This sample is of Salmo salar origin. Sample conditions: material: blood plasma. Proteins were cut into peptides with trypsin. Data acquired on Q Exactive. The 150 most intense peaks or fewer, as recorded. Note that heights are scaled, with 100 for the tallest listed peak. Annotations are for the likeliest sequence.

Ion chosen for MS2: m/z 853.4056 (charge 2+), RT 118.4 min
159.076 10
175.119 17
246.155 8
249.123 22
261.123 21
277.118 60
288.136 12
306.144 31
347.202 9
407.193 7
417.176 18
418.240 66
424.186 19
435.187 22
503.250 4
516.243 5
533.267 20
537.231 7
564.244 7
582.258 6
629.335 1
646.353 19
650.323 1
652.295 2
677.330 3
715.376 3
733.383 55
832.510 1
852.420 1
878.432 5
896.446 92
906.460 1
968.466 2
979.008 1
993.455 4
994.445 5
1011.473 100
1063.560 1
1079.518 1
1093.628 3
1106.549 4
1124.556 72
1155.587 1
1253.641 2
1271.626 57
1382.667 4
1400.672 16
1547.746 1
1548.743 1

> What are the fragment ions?
175.12 y1 +R, 246.16 y2 +A, 347.20 y3 +T, 418.24 y4 +A, 533.27 y5 +D, 646.35 y6 +L, 733.38 y7 +S, 896.45 y8 +Y, 1011.47 y9 +D, 1124.56 y10 +L, 1271.63 y11 +F, 1400.67 y12 +E, 1547.75 y13 +F, 159.08 b2 +SA, 306.14 b3 +F, 435.19 b4 +E, 582.26 b5 +F, 516.24 y5-NH3, 715.38 y7-H2O, 878.43 y8-H2O, 993.46 y9-H2O, 994.45 y9-NH3, 1106.55 y10-H2O, 1382.67 y12-H2O, 288.14 b3-H2O, 417.18 b4-H2O, 564.24 b5-H2O, 677.33 b6-H2O, 407.19 a4, 249.12 internal FE-CO, 277.12 internal FE, 424.19 internal FEF, 1548.74 y13 M+1

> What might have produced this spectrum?
SAFEFLDYSLDATAR (almost certain)